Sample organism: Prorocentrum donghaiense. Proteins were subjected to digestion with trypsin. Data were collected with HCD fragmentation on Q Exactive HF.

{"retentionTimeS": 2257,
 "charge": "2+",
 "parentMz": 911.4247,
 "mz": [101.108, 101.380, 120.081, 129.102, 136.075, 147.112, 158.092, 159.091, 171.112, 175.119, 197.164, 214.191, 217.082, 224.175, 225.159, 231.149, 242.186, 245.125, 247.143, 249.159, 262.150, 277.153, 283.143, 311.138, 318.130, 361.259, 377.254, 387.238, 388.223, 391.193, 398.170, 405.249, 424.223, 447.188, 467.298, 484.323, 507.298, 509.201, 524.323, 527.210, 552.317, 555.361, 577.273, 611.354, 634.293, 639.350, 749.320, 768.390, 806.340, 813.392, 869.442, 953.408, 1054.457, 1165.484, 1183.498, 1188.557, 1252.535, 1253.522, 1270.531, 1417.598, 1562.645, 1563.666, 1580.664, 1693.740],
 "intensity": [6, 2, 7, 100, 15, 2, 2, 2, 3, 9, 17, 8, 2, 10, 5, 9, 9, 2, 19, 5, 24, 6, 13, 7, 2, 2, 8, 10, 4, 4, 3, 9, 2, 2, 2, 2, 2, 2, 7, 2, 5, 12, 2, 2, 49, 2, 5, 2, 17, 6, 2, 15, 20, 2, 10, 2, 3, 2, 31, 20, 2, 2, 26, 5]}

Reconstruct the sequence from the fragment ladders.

For the precursor at m/z 911.4247 in charge state 2+, the neutral mass is 1820.835 Da.

y-ion series, C-terminus onward, starting at 19.018 (water plus a proton):
y1 175.119: +156.101 = R
y2 262.150: +87.031 = S
y3 391.193: +129.043 = E
y4 577.273: +186.080 = W
y5 634.293: +57.020 = G
y6 749.320: +115.027 = D
y7 806.340: +57.020 = G
y8 953.408: +147.068 = F
y9 1054.457: +101.049 = T
y10 1183.498: +129.041 = E
y11 1270.531: +87.033 = S
y12 1417.598: +147.067 = F
y13 1580.664: +163.066 = Y
y14 1693.740: +113.076 = L/I
Difference between MH+ and the last y ion: 128.10 = K

For the b series, read from the N-terminus and start from a proton (1.007):
b2 242.186: +241.179 = a gap that may be K + L/I (this step gives no order)
b3 405.249: +163.063 = Y
b4 552.317: +147.068 = F
b5 639.350: +87.033 = S
b6 768.390: +129.040 = E
b7 869.442: +101.052 = T
b ion 1188.557: +319.115 = a gap, not read here

Match = KIYFSETFGDGWESR, mass (calc.) = 1820.837 Da. The mass differences alone cannot distinguish L from I.

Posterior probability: 99%
Ions assigned: 101.108 is a1 | 120.081 is imm. F | 136.075 is imm. Y | 158.092 is y1-NH3 | 159.091 is imm. W | 175.119 is y1 | 214.191 is a2 | 217.082 is int(SE) | 224.175 is b2-H2O | 225.159 is b2-NH3 | 242.186 is b2 | 245.125 is y2-NH3 | 249.159 is int(IY-CO) | 262.150 is y2 | 277.153 is int(IY) | 283.143 is int(YF-CO) | 311.138 is int(YF) | 318.130 is int(SET) | 377.254 is a3 | 387.238 is b3-H2O | 388.223 is b3-NH3 | 391.193 is y3 | 398.170 is int(YFS) | 405.249 is b3 | 424.223 is int(IYF) | 524.323 is a4 | 527.210 is int(YFSE) | 552.317 is b4 | 577.273 is y4 | 611.354 is a5 | 634.293 is y5 | 639.350 is b5 | 749.320 is y6 | 768.390 is b6 | 806.340 is y7 | 869.442 is b7 | 953.408 is y8 | 1054.457 is y9 | 1165.484 is y10-H2O | 1183.498 is y10 | 1188.557 is b10 | 1270.531 is y11 | 1417.598 is y12 | 1562.645 is y13-H2O | 1580.664 is y13 | 1693.740 is y14